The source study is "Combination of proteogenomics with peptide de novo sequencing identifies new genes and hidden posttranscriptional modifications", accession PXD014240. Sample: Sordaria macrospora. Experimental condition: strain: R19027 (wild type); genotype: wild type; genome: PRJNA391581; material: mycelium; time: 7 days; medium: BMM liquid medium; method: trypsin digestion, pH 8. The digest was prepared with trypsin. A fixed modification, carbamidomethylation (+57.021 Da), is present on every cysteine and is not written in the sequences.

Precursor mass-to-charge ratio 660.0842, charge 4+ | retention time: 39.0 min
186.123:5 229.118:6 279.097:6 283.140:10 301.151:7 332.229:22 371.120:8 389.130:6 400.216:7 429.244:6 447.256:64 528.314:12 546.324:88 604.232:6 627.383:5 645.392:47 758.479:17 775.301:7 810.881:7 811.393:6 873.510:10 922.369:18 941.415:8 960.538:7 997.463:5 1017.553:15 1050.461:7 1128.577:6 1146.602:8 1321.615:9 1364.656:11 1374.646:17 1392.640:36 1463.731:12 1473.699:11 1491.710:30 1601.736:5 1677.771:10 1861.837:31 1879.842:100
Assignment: YDSTHGNFKGTIAVEGSDLVVN[Deamidated]GKK
Est. probability: 0.80
Peak labels: 186.123 int. KG, 229.118 int. VE, 279.097 b2, 301.151 int. N[Deamidated]GK, 332.229 y3, 389.130 int. EGSD, 400.216 int. VN[Deamidated]GK, 429.244 y4-H2O, 447.256 y4, 546.324 y5, 604.232 b5, 645.392 y6, 758.479 y7, 775.301 b7, 810.881 b15(2+), 873.510 y8, 922.369 b8, 960.538 y9, 1017.553 y10, 1050.461 b9, 1128.577 y11-H2O, 1146.602 y11, 1321.615 b12, 1364.656 a13, 1374.646 b13-H2O, 1392.640 b13, 1463.731 a14, 1473.699 b14-H2O, 1491.710 b14, 1677.771 b16, 1861.837 b18-H2O, 1879.842 b18